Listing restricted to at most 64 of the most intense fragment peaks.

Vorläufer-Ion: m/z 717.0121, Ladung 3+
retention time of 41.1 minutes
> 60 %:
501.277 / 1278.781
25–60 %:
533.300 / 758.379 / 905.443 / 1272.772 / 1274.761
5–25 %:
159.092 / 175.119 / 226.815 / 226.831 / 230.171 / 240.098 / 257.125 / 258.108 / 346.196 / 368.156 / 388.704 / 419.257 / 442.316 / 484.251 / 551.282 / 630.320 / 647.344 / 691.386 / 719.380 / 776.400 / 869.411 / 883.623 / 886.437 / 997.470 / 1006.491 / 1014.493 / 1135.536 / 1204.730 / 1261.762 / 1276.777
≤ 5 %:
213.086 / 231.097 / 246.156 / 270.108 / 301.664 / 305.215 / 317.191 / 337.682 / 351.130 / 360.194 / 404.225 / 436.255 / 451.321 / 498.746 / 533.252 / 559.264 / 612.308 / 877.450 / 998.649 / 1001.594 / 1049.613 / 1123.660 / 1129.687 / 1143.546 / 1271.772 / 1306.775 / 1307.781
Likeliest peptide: (tmtpro)-NNWGQ(deam)TEQQQEPSAAR
Chance of being right: 99%
Mods: a TMTpro tag on the N-terminus and deamidation on Q5
Theoretical neutral mass: 2148.0157 Da
Mass error: -0.6 ppm
Explained intensity: 51%
Cleavages seen: 15 of 15
Precursor neutral mass: 2148.014 Da
Order not shown by the fragments: none
Ion assignments: 159.092 imm W; 175.119 y1; 213.086 internal Q(deam)T-H2O; 231.097 internal Q(deam)T; 240.098 internal EQ-H2O; 246.156 y2; 257.125 internal QQ; 258.108 internal EQ; 305.215 whole tag; 317.191 y3; 404.225 y4; 419.257 b1; 484.251 y5-NH3; 498.746 y9-H2O++; 501.277 y5; 533.300 b2; 612.308 y6-H2O; 630.320 y6; 691.386 a3; 719.380 b3; 758.379 y7; 776.400 b4; 869.411 y8-NH3; 877.450 a5; 886.437 y8; 905.443 b5; 997.470 y9-NH3; 1006.491 b6; 1014.493 y9; 1135.536 b7; 1143.546 y10

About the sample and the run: Enzyme: trypsin. Which instrument? Orbitrap Fusion Lumos.